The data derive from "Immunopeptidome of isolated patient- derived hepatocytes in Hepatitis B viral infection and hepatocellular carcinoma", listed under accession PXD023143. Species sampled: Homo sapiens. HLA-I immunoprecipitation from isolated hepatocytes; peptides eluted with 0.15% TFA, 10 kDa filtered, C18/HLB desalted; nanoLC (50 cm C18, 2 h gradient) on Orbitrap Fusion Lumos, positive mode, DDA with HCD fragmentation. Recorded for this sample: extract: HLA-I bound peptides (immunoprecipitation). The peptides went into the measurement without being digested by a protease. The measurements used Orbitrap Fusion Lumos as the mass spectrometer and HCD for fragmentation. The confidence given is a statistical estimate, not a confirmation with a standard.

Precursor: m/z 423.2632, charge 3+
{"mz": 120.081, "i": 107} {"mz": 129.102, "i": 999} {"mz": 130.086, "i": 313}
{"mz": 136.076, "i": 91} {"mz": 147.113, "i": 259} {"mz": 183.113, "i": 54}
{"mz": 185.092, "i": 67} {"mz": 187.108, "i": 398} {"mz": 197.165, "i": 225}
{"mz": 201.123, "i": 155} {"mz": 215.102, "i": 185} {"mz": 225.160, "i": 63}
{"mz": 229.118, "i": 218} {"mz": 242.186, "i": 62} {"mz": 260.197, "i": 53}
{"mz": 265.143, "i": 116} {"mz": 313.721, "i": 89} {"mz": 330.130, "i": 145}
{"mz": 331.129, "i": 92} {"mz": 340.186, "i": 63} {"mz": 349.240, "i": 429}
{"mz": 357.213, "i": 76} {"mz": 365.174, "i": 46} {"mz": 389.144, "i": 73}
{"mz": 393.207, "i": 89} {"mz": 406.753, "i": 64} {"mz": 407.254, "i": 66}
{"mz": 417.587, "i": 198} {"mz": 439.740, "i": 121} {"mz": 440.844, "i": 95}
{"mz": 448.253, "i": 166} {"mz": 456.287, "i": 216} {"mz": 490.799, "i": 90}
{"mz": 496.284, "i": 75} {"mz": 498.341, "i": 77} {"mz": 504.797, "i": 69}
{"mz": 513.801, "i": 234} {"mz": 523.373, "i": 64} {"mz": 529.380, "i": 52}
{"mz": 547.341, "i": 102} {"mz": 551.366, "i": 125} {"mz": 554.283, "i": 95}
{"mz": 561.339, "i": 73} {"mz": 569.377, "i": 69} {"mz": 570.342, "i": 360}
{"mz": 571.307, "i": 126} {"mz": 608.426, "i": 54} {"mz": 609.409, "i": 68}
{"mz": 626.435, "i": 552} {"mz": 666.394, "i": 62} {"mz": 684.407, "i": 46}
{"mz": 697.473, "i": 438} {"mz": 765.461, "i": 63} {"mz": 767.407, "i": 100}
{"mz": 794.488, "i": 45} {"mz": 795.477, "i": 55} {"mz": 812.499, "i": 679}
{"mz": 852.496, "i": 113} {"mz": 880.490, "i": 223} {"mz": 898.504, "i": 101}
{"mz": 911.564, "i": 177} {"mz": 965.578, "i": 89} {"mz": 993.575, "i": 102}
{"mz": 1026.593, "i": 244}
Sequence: KLDVDAPRLLK [99%]
Modified residues: none; Molecular formula: C57H102N16O16; Mass error: +1.4 ppm; Explained intensity: 73%; Protein's organism: Homo sapiens; Stretches of unproven order: none
Annotated peaks:
129.102	y1-H2O
130.086	y1-NH3
147.113	y1
187.108	DV-CO internal
201.123	LD-CO internal
215.102	DV internal
225.160	b2-NH3
229.118	LD internal
242.186	b2
260.197	y2
313.721	y5++
330.130	DVD internal
340.186	b3-NH3
349.240	y6++
357.213	b3
406.753	y7++
407.254	y7++ isotope
417.587	precursor-NH3+++
439.740	b8-NH3++
448.253	b8++
496.284	b9-NH3++
504.797	b9++
513.801	y9++
529.380	y4
554.283	b5-NH3
561.339	b10++
570.342	y10++
571.307	b5
609.409	y5-NH3
626.435	y5
697.473	y6
794.488	y7-H2O
795.477	y7-NH3
812.499	y7
911.564	y8
1026.593	y9